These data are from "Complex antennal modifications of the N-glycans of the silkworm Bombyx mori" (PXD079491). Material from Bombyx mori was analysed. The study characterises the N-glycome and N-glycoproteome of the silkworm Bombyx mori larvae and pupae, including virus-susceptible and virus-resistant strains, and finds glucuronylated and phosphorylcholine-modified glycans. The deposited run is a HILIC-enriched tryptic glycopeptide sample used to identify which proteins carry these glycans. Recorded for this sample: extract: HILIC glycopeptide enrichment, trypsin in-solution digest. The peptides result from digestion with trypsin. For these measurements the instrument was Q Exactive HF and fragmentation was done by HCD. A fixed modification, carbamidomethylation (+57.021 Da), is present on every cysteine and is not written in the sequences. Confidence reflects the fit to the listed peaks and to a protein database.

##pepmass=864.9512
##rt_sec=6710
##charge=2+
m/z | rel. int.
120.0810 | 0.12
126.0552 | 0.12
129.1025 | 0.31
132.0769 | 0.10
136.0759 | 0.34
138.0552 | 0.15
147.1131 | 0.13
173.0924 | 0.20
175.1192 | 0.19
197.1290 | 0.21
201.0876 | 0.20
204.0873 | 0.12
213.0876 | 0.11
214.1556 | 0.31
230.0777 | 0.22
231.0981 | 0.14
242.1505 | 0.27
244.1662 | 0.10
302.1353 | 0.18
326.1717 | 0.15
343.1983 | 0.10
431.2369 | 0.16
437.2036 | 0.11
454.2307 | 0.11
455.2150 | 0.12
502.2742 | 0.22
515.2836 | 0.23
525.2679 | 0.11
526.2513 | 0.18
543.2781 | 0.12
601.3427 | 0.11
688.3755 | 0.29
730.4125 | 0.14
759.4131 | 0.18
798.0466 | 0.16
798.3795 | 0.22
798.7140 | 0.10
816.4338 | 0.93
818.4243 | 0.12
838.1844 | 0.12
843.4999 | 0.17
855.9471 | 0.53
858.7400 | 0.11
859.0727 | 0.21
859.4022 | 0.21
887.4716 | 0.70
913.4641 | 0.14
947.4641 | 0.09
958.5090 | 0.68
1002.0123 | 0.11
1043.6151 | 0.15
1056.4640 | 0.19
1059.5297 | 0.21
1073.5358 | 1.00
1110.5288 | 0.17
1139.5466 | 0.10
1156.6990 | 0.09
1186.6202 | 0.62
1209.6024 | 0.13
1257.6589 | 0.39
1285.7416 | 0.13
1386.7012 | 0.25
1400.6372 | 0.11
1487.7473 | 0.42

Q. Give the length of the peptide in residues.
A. 18 residues in total.

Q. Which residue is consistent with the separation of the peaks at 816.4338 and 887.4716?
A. It works out to 71.0378, which fits alanine (A) (residue mass 71.0371).

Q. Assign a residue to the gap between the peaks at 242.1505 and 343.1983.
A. The match is threonine (T): gap 101.0478, residue mass 101.0477.

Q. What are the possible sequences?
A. QLTEALDAAGASVAGQAR
Chance of being right: 0.99
Runners-up: none close

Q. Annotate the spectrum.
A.
1073.5358,y12+
816.4338,y9+
887.4716,y10+
958.5090,y11+
1186.6202,y13+
855.9471,precursor-H2O++
1487.7473,y16+
1257.6589,y14+
214.1556,a2+
688.3755,y7+
242.1505,b2+
1386.7012,y15+
515.2836,a5+
502.2742,y5+
173.0924,int(EA-CO)
201.0876,int(EA)
175.1192,y1+
526.2513,b5-NH3+
759.4131,y8+
302.1353,int(TEA)
431.2369,y4+
326.1717,b3-NH3+
231.0981,int(TE)
913.4641,b9+
1209.6024,b13-H2O+
455.2150,b4-NH3+
543.2781,b5+
525.2679,b5-H2O+
213.0876,int(TE-H2O)
454.2307,b4-H2O+
601.3427,y6+
343.1983,b3+

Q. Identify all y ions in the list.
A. y1, y4, y5, y6, y7, y8, y9, y10, y11, y12, y13, y14, y15 and y16.

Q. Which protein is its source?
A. Nesprin-1 (A0A8R2LZE5), residues 7829 to 7846; it is shared, with other genes numbering 8.